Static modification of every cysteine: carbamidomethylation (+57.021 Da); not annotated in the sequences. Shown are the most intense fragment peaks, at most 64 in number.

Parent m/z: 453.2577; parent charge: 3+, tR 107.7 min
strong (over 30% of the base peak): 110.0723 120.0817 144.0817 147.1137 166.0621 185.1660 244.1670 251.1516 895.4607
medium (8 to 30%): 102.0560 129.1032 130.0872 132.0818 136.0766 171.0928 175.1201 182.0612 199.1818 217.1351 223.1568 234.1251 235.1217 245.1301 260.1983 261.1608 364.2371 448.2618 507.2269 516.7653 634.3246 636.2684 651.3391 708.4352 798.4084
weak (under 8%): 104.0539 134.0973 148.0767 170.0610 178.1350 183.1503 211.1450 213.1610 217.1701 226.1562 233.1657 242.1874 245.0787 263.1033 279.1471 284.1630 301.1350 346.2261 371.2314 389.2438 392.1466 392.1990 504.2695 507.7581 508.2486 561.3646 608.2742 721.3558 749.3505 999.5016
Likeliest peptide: VLIHPFFDELK [near certain, 99%]
Mods: none
Elemental formula: C67H100N14O16
Error: +5.2 ppm
Backbone bonds with an ion: 9 of 10
Order taken from the database: V1-L2
Marked peaks:
102.06,imm. E
110.07,imm. H
120.08,imm. F
129.10,y1-H2O
130.09,y1-NH3
147.11,y1
185.17,a2
213.16,b2
242.19,y2-H2O
260.20,y2
364.24,int(LIH)
371.23,y3-H2O
389.24,y3
392.15,int(FDE)
392.20,int(PFF)
504.27,y4
507.23,int(PFFD)
507.76,y8-H2O²⁺
508.25,y8-NH3²⁺
516.77,y8²⁺
636.27,int(PFFDE)
651.34,y5
749.35,int(PFFDEL)
798.41,y6
895.46,y7

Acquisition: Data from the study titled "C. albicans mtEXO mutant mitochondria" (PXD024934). Sample from Candida albicans. The sample: material: isolated mitochondria; extract: FASP trypsin digest. Protease used: trypsin. Spectra were acquired by HCD fragmentation; the instrument was LTQ Orbitrap Elite.